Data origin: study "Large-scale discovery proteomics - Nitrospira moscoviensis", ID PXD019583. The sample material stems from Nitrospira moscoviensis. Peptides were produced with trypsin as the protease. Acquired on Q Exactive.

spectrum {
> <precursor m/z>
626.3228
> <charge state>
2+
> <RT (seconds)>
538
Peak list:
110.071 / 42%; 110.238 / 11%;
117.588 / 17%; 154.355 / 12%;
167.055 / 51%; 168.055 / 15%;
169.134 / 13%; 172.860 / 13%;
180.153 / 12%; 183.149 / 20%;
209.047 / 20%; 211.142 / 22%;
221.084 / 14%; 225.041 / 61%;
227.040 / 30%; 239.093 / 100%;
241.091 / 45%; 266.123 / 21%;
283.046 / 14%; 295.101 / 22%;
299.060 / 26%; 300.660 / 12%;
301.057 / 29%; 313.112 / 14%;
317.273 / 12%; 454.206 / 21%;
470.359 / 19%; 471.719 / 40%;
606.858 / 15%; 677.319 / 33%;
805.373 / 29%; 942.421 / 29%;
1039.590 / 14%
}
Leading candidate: IPVHQTEASNR
Conf.: probable
Alternative assignments: none
Bond coverage: 4 of 10
Species: Nitrospira moscoviensis
Neutral mass: 1250.631 Da
Stretches of unproven order: I1-P2, T6-R11
Ions assigned:
mz,ion
677.319,y6
805.373,y7
471.719,y8++
211.142,b2
183.149,a2
110.071,immonium H